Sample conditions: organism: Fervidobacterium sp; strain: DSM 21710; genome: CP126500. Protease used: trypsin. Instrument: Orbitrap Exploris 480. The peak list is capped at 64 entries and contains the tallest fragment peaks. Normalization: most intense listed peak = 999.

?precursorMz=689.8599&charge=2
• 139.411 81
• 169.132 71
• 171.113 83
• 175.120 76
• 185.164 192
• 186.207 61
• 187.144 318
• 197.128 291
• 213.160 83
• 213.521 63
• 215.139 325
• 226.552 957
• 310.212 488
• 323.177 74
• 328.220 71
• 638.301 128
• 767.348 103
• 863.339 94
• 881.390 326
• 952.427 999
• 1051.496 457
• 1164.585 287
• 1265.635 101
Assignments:
175.12  y1 +R
638.30  y4 +NYW
767.35  y5 +E
881.39  y6 +N
952.43  y7 +A
1051.50  y8 +V
1164.59  y9 +L
1265.64  y10 +T
215.14  b2 +IT
328.22  b3 +L
197.13  b2-H2O
310.21  b3-H2O
187.14  a2
171.11  internal-VA
185.16  internal-LV-CO
213.16  internal-LV
Top candidate: ITLVANENYWR [almost certain, 99%]
Formula: C63H95N17O18
Precursor mass error: +0.8 ppm
Explained intensity: 76%
Backbone bonds with an ion: 8 of 10
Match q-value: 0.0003
Measured neutral mass: 1377.705 Da
Order not shown by the fragments: N8-W10